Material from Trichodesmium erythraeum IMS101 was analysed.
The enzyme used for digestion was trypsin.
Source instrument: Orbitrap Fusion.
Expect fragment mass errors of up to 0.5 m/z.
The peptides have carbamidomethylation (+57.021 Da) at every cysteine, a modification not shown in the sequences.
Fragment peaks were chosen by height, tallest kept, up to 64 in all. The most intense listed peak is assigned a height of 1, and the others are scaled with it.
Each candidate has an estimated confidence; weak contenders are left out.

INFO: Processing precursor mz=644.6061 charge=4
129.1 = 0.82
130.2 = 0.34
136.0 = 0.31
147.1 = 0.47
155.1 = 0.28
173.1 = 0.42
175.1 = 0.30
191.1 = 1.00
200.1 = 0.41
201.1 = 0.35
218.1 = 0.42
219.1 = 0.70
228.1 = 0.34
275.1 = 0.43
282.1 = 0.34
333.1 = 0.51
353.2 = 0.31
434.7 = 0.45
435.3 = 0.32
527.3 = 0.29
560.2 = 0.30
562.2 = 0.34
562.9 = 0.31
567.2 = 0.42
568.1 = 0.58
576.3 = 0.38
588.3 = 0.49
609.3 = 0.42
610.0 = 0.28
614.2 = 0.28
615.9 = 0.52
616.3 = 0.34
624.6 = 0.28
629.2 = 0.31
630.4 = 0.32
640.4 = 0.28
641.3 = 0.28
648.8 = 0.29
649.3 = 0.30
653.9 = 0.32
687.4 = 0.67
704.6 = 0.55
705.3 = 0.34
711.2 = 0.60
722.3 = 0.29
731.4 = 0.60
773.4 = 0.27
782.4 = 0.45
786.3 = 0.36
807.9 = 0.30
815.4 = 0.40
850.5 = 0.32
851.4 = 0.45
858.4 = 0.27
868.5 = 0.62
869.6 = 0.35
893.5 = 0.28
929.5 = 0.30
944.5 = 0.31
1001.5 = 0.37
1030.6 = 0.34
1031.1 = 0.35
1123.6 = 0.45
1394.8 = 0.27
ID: M(+15.99)ANLATIGSHAVNGVAALHTELLKK 99%
Modifications: oxidation on M1 | Intensity explained: 37% | Bonds covered: 11 of 24 | Protein match: Alpha-1,4 glucan phosphorylase (Tery_3694, Q10YB9) | Protein positions: 442-466 | Taxon: Trichodesmium erythraeum | Precursor neutral mass: 2574.395 Da | Order not fixed by the main ion series: M1-A2, L4-A5, T6-H10, A11-N13, G14-V15, A17-L18, H19-T20, E21-L23
Labelled peaks: y1-H2O = 129.1; y1 = 147.1; a2 = 191.1; b2 = 219.1; y2 = 275.1; b3 = 333.1; y9^2 = 527.3; y18^3 or b19^3 = 615.9; y5 = 630.4; b13^2 = 648.8; y20^3 = 687.4; y6 or b7 = 731.4; y15-H2O^2 = 773.4; y15^2 = 782.4; b9-NH3 = 858.4; y7 = 868.5; y7+i = 869.6; y20^2 = 1030.6; y10 = 1123.6